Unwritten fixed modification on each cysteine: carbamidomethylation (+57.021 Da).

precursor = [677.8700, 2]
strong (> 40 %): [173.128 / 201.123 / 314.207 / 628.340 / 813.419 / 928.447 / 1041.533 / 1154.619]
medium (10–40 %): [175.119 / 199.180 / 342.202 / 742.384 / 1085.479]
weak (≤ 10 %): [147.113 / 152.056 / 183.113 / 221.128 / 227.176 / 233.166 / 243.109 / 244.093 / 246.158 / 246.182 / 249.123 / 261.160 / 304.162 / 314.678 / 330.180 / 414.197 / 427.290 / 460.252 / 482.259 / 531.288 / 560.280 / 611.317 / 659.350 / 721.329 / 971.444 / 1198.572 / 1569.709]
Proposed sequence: TVLLDANPAGVER
Confidence in the match: 99%
PTMs: none; Chemical formula: C58H99N17O20; Backbone bonds with an ion: 10 of 12; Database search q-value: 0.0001; Organism: Caenorhabditis elegans; Neutral mass: 1353.725 Da; Residues the ladder does not order: T1-V2, G10-V11
Fragment matches: 173.13 -> a2 | 175.12 -> y1 | 183.11 -> b2-H2O | 199.18 -> internal LL-CO | 201.12 -> b2 | 227.18 -> internal LL | 304.16 -> y2 | 314.21 -> b3 | 342.20 -> internal LLD | 414.20 -> internal LDAN | 427.29 -> b4 | 460.25 -> y4 | 531.29 -> y5 | 611.32 -> y6-NH3 | 628.34 -> y6 | 742.38 -> y7 | 813.42 -> y8 | 928.45 -> y9 | 1041.53 -> y10 | 1154.62 -> y11

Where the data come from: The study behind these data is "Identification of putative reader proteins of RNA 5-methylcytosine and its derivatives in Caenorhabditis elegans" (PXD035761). Material from Caenorhabditis elegans was analysed. Sample conditions: material: whole worm lysate, RNA bait pulldown; time: gravid adult; medium: NGM plates with E. coli HB101. The protease used was trypsin. The measurements were made on Q Exactive. Where isotope peaks gave a fragment's charge, it was converted to its singly charged m/z.